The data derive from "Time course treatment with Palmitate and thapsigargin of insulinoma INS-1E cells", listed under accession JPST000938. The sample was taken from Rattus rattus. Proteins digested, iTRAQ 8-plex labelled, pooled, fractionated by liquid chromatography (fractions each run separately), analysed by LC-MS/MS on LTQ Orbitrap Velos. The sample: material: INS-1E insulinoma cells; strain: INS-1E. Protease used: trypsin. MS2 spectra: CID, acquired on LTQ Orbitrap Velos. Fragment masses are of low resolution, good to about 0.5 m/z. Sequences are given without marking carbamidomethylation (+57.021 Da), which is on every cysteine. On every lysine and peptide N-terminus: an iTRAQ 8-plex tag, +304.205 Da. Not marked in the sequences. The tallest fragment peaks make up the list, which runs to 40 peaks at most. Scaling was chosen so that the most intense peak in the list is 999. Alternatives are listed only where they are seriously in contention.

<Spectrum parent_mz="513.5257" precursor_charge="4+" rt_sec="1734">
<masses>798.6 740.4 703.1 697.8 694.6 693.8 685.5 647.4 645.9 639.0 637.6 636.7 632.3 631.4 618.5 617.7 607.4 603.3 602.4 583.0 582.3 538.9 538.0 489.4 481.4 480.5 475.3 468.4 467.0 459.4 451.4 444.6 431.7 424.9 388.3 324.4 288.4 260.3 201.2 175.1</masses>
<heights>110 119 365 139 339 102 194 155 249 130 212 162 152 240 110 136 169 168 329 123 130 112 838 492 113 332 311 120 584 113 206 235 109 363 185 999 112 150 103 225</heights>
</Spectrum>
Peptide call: RADQLADESLESTRR
Posterior probability: 0.99
Formula: C76[13C]7H143N28[15N]O31
Mass error: +1.3 ppm
Matched intensity: 54%
Cleavages seen: 9 of 14
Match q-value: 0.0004
From protein: Synaptosomal-associated protein 25 (Snap25, P60881)
Protein positions: 17-31
Explained peaks:
- y1, 175.1
- y4 2+, 260.3
- b3 2+, 324.4
- b4 2+, 388.3
- y7 2+, 424.9
- b6 2+, 480.5
- y8 2+, 489.4
- b7 2+, 538.0
- y10 2+, 582.3
- b8 2+, 602.4
- y5-NH3, 631.4
- y11 2+, 639.0
- b9 2+, 645.9
- b3, 647.4
- y12 2+, 703.1